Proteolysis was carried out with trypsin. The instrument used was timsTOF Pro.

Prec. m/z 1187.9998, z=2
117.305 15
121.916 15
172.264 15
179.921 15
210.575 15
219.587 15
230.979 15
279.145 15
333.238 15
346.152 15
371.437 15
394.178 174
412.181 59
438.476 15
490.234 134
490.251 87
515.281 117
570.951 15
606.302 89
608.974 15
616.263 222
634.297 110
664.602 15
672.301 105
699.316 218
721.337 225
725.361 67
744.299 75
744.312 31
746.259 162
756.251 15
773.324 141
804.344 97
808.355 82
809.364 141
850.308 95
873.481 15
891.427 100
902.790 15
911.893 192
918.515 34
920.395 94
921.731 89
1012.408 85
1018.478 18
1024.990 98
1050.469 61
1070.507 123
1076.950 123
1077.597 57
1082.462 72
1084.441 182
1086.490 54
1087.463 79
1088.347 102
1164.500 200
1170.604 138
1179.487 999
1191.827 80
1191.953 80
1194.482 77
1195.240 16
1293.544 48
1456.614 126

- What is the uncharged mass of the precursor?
  Using (m/z − 1.00728) × 2, the mass is 2373.985 Da.

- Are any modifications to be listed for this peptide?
  Modifications to report: none.

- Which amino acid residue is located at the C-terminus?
  It is arginine (R).

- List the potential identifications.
  1) FGFYTTSDYENNQSSGSWER	0.99

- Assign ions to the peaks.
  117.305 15 ?
121.916 15 ?
172.264 15 ?
179.921 15 ?
210.575 15 ?
219.587 15 ?
230.979 15 ?
279.145 15 ?
333.238 15 ?
346.152 15 ?
371.437 15 ?
394.178 174 ?
412.181 59 ?
438.476 15 ?
490.234 134 y(3)
490.251 87 ?
515.281 117 ?
570.951 15 ?
606.302 89 ?
608.974 15 ?
616.263 222 ?
634.297 110 y(5)
664.602 15 ?
672.301 105 ?
699.316 218 b(6)-H2O
721.337 225 y(6)
725.361 67 ?
744.299 75 ?
744.312 31 ?
746.259 162 ?
756.251 15 ?
773.324 141 ?
804.344 97 b(7)
808.355 82 y(7)
809.364 141 ?
850.308 95 ?
873.481 15 ?
891.427 100 ?
902.790 15 ?
911.893 192 ?
918.515 34 ?
920.395 94 ?
921.731 89 ?
1012.408 85 y(17) 2+
1018.478 18 ?
1024.990 98 ?
1050.469 61 y(9)
1070.507 123 ?
1076.950 123 y(18)-H2O 2+
1077.597 57 ?
1082.462 72 b(9)
1084.441 182 ?
1086.490 54 ?
1087.463 79 ?
1088.347 102 ?
1164.500 200 y(10)
1170.604 138 ?
1179.487 999 precursor-NH3 2+
1191.827 80 ?
1191.953 80 ?
1194.482 77 ?
1195.240 16 ?
1293.544 48 y(11)
1456.614 126 y(12)